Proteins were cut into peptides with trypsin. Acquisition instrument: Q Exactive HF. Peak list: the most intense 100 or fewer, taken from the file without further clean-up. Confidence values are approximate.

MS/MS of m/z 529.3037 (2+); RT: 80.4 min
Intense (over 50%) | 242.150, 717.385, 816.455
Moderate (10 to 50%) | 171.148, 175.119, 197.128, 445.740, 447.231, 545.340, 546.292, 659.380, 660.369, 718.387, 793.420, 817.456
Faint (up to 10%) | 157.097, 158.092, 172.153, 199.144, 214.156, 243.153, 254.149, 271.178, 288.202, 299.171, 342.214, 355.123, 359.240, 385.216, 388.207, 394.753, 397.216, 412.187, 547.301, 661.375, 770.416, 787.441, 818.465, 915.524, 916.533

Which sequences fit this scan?
1. AAVVGDSVAIR: almost certain, 99%

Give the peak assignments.
y7 717.39, y8 816.46, b3 242.15, y5 545.34, y7 iso1 718.39, y8 iso1 817.46, y6 660.37, internal VV-CO 171.15, y1 175.12, y9 915.52, y8 iso2 818.47, y3 359.24, y9 iso1 916.53, y6 iso1 661.38, y2-NH3 271.18, y1-NH3 158.09, y2 288.20, internal VV 199.14, y3-NH3 342.21, b3 iso1 243.15, a3 214.16, internal VG 157.10, internal VV-CO iso1 172.15

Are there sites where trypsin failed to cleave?
It has none.